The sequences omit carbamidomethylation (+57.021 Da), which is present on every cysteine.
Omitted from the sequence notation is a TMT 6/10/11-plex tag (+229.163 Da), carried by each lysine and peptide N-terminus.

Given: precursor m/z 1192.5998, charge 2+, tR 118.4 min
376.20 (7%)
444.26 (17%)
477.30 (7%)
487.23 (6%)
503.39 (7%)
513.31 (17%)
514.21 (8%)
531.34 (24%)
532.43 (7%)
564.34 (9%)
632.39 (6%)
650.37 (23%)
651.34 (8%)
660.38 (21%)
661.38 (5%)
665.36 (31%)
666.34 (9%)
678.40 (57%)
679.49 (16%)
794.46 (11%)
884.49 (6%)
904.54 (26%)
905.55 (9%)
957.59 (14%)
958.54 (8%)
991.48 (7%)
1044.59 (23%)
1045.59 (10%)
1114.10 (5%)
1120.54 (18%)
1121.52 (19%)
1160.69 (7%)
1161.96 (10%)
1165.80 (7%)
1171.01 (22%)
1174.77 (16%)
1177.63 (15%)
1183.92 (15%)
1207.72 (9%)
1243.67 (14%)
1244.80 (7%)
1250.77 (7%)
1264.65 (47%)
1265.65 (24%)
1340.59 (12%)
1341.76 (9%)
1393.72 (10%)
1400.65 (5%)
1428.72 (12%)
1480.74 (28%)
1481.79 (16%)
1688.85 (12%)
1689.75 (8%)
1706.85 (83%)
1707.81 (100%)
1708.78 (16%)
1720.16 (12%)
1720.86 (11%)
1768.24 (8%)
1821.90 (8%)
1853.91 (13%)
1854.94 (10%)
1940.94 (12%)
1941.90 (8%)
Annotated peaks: 376.20 y1, 444.26 b2, 477.30 y2, 503.39 a3, 513.31 b3-H2O, 531.34 b3, 532.43 b3 iso1, 564.34 y3, 650.37 a4, 660.38 b4-H2O, 665.36 y4, 666.34 y4 iso1, 678.40 b4, 679.49 b4 iso1, 794.46 y5, 904.54 b6, 905.55 b6 iso1, 957.59 y6, 958.54 y6 iso1, 991.48 b7, 1044.59 y7, 1045.59 y7 iso1, 1120.54 b8, 1160.69 b9-NH3, 1177.63 b9, 1183.92 precursor-H2O^2, 1207.72 y8, 1264.65 y9, 1265.65 y9 iso1, 1340.59 b10, 1341.76 b10 iso1, 1393.72 y10, 1480.74 y11, 1481.79 y11 iso1, 1688.85 y13-H2O, 1706.85 y13, 1707.81 y13 iso1, 1853.91 y14, 1854.94 y14 iso1, 1940.94 y15, 1941.90 y15 iso1
Best candidate: ITSFPESEGYSYETSTK
Estimated confidence: 0.99
Mods: only the fixed ones
Explained intensity: 78%
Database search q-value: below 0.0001
Stretches of unproven order: I1-T2, P5-E6

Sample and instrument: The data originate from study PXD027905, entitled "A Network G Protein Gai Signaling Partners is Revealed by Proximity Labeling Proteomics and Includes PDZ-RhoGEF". The sample was sourced from Homo sapiens. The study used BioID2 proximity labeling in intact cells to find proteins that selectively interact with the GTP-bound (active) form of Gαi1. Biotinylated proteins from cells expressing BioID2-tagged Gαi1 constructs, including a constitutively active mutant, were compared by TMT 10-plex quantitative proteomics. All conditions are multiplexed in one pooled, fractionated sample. The peptides come from proteins digested with trypsin. MS instrument: Orbitrap Fusion | fragmentation: CID. MS2 resolution: low (0.5 m/z tolerance).